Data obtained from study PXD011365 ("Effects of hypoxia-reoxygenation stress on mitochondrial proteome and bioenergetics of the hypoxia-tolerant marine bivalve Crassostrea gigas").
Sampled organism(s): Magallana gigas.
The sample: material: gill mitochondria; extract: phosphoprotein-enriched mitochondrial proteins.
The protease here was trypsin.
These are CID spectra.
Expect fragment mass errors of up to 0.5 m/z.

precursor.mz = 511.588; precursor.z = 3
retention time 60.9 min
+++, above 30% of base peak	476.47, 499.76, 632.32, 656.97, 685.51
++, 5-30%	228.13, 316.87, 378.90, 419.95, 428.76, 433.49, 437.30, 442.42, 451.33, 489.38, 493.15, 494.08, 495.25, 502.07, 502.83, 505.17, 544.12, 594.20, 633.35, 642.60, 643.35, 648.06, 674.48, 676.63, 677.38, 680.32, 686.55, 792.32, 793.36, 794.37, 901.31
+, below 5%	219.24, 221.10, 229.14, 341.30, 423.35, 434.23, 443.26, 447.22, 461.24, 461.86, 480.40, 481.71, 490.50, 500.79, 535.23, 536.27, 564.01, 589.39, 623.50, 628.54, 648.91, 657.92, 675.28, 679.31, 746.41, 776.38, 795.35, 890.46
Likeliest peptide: YGGEHVNGSPFQLK
Conf.: firm, 99%
Elemental formula: C69H101N19O21 | Theoretical neutral mass: 1531.7419 Da | Intensity explained: 46% | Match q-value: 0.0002 | Order not shown by the fragments: G3-H5, G8-S9, F11-K14
Interpreted peaks: 221.10 -> b2, 316.87 -> y5²⁺, 442.42 -> b9-H2O²⁺, 451.33 -> b9²⁺, 499.76 -> b10²⁺, 535.23 -> y4, 544.12 -> b5, 632.32 -> y5, 633.35 -> y5+i, 648.06 -> y12-H2O²⁺, 656.97 -> y12²⁺, 685.51 -> y13²⁺, 776.38 -> y7, 890.46 -> y8, 901.31 -> b9